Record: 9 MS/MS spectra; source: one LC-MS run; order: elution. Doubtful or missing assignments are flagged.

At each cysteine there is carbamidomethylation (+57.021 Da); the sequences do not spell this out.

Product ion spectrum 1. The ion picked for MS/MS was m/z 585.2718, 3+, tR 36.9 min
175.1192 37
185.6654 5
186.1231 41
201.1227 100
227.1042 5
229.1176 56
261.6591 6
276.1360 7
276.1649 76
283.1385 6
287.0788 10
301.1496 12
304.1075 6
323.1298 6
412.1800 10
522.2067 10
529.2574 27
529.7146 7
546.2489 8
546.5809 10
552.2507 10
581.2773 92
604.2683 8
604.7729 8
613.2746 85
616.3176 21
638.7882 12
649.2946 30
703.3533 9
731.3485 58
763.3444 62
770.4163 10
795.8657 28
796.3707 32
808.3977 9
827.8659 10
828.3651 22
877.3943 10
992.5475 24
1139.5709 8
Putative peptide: VEGKDPLTGGEPM[+15.9949]ETR with a sodium ion in place of a proton (+21.982 Da) (unlocalised) (confidence 35%)
Observed mass: 1752.794 Da
Fragment ions: y1 at 175.1192, int. GK at 186.1231, a2 at 201.1227, b2 at 229.1176, y2 at 276.1649, int. GKD at 301.1496, b5 at 529.2574, y15(3+) at 552.2507, y11-CH4SO(2+) at 581.2773, y11-H2O(2+) at 604.2683, y11-H2O(2+) iso1 at 604.7729, y11(2+) at 613.2746, y5 at 649.2946, y14-CH4SO(2+) at 731.3485, y14(2+) at 763.3444, y15-CH4SO(2+) at 795.8657, y15-CH4SO(2+) iso1 at 796.3707, y15(2+) at 827.8659, precursor(2+) at 877.3943

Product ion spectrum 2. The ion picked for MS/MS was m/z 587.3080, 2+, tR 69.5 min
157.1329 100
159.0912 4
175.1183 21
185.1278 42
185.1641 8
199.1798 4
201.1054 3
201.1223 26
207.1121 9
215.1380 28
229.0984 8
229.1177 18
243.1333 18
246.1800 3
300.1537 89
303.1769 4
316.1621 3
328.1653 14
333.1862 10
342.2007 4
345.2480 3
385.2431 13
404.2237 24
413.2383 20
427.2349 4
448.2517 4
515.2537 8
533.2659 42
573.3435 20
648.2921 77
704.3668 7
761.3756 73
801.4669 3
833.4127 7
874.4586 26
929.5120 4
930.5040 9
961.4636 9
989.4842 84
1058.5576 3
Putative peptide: not identified
Observed mass: 1172.601 Da

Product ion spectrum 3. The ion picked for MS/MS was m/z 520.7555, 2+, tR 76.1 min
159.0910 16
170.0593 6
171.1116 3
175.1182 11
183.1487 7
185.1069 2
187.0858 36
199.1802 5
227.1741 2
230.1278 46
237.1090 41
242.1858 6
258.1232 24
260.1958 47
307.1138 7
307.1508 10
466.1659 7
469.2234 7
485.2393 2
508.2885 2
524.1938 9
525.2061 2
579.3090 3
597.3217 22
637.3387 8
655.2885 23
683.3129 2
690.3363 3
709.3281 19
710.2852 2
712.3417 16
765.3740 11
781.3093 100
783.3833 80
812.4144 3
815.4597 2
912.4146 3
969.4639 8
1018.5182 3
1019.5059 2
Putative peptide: AWADSLDLK with a sodium ion in place of a proton (+21.982 Da); the site is not settled (confidence 90%)
Observed mass: 1039.496 Da
Fragment ions: W immonium at 159.0910, a2 at 230.1278, y2-H2O at 242.1858, b2 at 258.1232, y2 at 260.1958, y8(2+) at 485.2393, y5-H2O at 579.3090, y5 at 597.3217, y6 at 712.3417, y7-H2O at 765.3740, b7 at 781.3093, y7 at 783.3833, y8 at 969.4639

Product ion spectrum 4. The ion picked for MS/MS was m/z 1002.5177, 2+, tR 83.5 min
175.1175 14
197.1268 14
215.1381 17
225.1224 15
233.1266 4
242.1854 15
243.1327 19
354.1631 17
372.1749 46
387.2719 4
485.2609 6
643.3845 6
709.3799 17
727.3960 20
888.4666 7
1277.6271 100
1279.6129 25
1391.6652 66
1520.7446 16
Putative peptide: E[+14.0157]VELKNPYENMGAQLVR (confidence 85%)
Molecular formula: C87H142N24O28S | Precursor mass error: +3.1 ppm | Explained intensity: 86% | Bonds covered: 9 of 16 | Observed mass: 2003.021 Da | Order not shown by the fragments: E1-V2, P7-E9, N10-M11, G12-Q14, L15-V16
Fragment ions: y1 at 175.1175, a2 at 215.1381, b2-H2O at 225.1224, int. LK at 242.1854, b2 at 243.1327, b3-H2O at 354.1631, b3 at 372.1749, y3 at 387.2719, b4 at 485.2609, y6 at 643.3845, b6-H2O at 709.3799, b6 at 727.3960, y8 at 888.4666, y11 at 1277.6271, y12 at 1391.6652

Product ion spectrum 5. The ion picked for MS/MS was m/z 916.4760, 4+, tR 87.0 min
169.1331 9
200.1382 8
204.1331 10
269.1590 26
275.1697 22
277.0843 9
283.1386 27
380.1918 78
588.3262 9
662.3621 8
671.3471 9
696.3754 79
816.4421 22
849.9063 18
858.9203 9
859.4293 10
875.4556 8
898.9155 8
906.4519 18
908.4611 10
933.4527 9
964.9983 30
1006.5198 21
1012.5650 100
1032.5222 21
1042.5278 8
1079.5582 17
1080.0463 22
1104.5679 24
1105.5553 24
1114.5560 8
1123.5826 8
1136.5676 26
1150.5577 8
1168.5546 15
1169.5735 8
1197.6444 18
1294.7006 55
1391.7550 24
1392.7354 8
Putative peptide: not identified
Observed mass: 3661.875 Da

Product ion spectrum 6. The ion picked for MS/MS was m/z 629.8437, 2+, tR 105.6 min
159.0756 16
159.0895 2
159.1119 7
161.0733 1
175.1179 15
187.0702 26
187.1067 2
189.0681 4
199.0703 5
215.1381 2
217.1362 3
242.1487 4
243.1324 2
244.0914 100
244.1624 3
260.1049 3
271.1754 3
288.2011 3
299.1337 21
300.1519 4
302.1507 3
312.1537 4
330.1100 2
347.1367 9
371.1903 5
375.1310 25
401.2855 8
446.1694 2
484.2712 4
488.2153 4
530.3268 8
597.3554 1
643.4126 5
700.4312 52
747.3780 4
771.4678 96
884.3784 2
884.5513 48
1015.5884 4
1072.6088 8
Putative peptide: DAGMIAGLE[+14.0157]VLR (confidence 45%)
Observed mass: 1257.673 Da
Fragment ions: a2 at 159.0756, int. GM-CO at 161.0733, y1 at 175.1179, b2 at 187.0702, int. GM at 189.0681, int. E[+14.0157]V-CO at 215.1381, int. IAG at 242.1487, int. E[+14.0157]V at 243.1324, b3 at 244.0914, int. AGM at 260.1049, y2-NH3 at 271.1754, y2 at 288.2011, int. GMI at 302.1507, a4 at 347.1367, b4 at 375.1310, b5 at 488.2153, y4 at 530.3268, y5 at 643.4126, y6 at 700.4312, y7 at 771.4678, y8 at 884.5513, y9 at 1015.5884, y10 at 1072.6088

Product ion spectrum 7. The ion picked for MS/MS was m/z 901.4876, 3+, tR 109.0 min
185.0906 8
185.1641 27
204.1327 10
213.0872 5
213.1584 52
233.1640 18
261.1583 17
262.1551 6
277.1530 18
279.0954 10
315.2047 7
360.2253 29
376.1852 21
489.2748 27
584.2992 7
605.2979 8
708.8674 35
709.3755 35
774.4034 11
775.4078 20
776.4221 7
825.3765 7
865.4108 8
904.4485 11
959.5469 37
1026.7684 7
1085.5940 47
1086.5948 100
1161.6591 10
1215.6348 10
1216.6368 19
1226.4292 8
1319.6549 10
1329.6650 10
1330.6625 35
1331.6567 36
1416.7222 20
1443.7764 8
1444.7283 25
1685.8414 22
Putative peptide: GITNLHVPSDVIIDASMPPVIRDGGK with an M+1 precursor (confidence 30%)
Observed mass: 2701.441 Da (M+1 peak)
Fragment ions: y2 at 204.1327, y3 at 261.1583, y4 at 376.1852, y15-NH3(2+) at 776.4221, b21(2+) at 1085.5940, y23(2+) at 1215.6348

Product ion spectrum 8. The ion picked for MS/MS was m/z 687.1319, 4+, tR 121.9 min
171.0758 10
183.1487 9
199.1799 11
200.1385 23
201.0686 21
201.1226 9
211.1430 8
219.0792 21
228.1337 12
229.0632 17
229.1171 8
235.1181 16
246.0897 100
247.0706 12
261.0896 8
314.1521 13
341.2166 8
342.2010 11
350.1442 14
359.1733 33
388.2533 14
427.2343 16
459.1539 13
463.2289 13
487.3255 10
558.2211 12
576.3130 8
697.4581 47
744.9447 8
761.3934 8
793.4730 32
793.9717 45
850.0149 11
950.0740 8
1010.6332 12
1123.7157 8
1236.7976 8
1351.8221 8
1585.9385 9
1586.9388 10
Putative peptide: no confident match
Observed mass: 2744.498 Da

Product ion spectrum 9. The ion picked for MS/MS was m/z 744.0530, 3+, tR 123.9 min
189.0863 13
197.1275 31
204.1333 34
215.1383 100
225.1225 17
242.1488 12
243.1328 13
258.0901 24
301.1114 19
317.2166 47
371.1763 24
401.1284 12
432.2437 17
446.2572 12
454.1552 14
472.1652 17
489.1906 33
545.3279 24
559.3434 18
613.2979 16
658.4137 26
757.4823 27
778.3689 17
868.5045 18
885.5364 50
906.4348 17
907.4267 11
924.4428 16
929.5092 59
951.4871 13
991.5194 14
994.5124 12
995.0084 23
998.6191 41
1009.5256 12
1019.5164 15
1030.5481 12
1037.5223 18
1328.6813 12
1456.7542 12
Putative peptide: no confident match
Observed mass: 2229.137 Da

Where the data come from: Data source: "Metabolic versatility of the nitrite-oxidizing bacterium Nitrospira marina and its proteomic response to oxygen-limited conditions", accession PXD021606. Sample from Nitrospira marina Nb-295. Sample conditions: strain: Nb-295; material: cells. Protease: trypsin. The data come from Q Exactive.